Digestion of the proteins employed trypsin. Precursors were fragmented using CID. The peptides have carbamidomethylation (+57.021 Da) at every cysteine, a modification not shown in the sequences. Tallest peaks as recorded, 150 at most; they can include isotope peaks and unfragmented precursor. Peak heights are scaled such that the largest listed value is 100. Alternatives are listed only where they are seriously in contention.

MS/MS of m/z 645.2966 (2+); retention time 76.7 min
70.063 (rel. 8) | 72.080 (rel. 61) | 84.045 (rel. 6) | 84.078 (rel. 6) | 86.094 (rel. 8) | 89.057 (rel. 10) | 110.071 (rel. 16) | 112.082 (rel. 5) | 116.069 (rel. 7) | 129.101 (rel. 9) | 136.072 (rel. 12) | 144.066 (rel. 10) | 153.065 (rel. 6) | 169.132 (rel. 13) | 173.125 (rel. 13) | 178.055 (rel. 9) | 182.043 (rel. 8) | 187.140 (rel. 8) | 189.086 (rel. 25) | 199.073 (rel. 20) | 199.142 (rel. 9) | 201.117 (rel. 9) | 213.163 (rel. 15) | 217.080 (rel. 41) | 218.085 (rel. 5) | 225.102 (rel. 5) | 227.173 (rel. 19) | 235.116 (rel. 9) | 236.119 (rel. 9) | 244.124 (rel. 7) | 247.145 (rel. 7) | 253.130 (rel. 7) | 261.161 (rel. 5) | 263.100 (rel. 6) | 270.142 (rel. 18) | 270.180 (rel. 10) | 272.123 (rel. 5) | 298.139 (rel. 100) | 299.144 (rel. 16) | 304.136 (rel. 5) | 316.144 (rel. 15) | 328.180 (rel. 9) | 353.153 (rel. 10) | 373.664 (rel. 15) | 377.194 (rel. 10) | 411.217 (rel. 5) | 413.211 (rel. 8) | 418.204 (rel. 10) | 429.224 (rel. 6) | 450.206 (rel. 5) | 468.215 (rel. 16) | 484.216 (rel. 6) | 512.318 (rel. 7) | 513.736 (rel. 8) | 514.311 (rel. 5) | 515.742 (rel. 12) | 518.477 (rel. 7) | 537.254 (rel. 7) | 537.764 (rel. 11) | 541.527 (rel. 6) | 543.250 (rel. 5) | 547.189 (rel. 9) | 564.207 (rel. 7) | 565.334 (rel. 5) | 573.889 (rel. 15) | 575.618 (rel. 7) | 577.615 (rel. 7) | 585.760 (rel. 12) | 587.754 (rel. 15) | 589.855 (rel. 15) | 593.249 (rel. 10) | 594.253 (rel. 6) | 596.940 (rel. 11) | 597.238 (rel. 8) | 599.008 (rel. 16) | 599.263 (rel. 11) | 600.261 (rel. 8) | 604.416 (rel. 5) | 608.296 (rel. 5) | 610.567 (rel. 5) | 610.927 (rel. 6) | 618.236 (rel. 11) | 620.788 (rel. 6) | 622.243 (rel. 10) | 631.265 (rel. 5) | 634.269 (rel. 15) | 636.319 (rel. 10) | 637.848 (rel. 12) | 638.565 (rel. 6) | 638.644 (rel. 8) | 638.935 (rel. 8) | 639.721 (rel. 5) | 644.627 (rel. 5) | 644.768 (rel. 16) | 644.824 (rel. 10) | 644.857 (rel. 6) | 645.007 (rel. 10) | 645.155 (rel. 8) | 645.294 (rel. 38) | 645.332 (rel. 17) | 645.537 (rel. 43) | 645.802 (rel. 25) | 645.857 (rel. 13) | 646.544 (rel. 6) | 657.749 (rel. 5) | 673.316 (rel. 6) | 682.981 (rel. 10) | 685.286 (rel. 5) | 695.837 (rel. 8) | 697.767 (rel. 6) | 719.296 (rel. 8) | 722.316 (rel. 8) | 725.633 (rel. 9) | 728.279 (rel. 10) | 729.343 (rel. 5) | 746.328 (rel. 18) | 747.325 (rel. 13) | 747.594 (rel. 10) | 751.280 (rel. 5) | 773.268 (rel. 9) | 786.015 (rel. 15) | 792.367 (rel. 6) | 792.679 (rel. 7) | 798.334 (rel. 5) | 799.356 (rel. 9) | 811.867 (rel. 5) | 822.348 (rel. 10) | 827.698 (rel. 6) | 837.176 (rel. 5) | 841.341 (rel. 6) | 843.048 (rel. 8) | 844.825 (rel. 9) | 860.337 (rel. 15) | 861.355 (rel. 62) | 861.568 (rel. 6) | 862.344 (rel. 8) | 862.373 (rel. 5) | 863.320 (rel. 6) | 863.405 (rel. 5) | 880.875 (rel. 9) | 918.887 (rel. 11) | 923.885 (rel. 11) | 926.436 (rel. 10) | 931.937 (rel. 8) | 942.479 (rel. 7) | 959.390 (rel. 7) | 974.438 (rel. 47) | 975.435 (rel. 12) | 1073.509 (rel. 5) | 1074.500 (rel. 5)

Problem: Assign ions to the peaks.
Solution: {"116.069": "y1 +P", "253.130": "y2 +H", "468.215": "y4 +QS", "599.263": "y5 +M", "746.328": "y6 +F", "373.664": "y6 2+", "861.355": "y7 +D", "974.438": "y8 +L", "1073.509": "y9 +V", "537.254": "y9 2+", "217.080": "b2 +DT", "316.144": "b3 +V", "429.224": "b4 +L", "587.754": "b10 2+", "235.116": "y2-H2O", "450.206": "y4-H2O", "199.073": "b2-H2O", "298.139": "b3-H2O", "411.217": "b4-H2O", "673.316": "b6-H2O", "189.086": "a2", "645.294": "parent 2+", "353.153": "int QSH", "70.063": "imm(P)", "72.080": "imm(V)", "84.045": "imm(Q-NH3)", "86.094": "imm(L/I)", "110.071": "imm(H)", "218.085": "b2 iso1", "299.144": "b3-H2O iso1", "600.261": "y5 iso1", "747.325": "y6 iso1", "975.435": "y8 iso1"}

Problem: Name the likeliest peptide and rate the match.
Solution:
1. DTVLDFMQSHP (prob. 99%)

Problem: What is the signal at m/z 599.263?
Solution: m/z 599.263 = y5; the last 5 residues (MQSHP), charge 1+.

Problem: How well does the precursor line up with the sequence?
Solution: The deviation from the calculated m/z of 645.2952 is +2.2 ppm.